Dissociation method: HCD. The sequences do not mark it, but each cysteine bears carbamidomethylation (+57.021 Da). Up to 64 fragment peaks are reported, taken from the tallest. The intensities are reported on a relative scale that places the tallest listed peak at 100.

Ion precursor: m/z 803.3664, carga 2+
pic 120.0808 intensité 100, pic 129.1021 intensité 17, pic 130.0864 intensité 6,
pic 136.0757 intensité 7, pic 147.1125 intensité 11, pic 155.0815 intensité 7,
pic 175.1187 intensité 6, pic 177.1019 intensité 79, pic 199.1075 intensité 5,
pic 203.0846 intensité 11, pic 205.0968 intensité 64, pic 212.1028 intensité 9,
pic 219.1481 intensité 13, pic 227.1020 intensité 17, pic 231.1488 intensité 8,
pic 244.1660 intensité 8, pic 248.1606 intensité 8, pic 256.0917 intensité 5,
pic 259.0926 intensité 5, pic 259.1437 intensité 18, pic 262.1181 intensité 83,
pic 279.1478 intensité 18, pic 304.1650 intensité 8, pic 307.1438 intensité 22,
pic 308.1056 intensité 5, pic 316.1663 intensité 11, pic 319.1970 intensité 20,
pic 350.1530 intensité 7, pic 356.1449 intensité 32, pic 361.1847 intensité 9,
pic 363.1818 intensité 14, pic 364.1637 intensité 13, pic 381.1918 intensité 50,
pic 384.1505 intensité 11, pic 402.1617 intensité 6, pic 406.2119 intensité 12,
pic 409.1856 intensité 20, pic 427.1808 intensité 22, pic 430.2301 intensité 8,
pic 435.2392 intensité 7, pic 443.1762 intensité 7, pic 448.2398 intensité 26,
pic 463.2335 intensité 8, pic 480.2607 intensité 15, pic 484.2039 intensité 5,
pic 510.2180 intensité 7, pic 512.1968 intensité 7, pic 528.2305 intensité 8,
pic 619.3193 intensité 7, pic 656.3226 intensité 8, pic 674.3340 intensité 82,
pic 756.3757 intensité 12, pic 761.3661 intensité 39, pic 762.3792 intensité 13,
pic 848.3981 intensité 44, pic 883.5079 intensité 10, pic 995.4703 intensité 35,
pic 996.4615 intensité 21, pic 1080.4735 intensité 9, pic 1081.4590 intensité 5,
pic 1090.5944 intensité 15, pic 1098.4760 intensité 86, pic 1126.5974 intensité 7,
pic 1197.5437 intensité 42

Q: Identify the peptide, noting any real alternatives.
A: FGFVCFSSPEEATK - 98%

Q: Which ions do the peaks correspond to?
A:
m/z 120.0808: F immonium
m/z 129.1021: y1-H2O
m/z 130.0864: y1-NH3
m/z 147.1125: y1
m/z 177.1019: a2
m/z 199.1075: int(PE-CO)
m/z 205.0968: b2
m/z 227.1020: int(PE)
m/z 248.1606: y2
m/z 259.0926: int(EE)
m/z 304.1650: int(GFV)
m/z 308.1056: int(CF)
m/z 319.1970: y3
m/z 356.1449: int(PEE)
m/z 427.1808: int(PEEA)
m/z 430.2301: y4-H2O
m/z 443.1762: int(SPEE)
m/z 448.2398: y4
m/z 528.2305: int(PEEAT)
m/z 656.3226: y6-H2O
m/z 674.3340: y6
m/z 761.3661: y7
m/z 848.3981: y8
m/z 995.4703: y9

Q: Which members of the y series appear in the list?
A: y1, y2, y3, y4, y6, y7, y8 and y9.

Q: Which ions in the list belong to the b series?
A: b2.

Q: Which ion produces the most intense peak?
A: Assignment for m/z 120.0808: F immonium, i.e. the immonium ion of phenylalanine.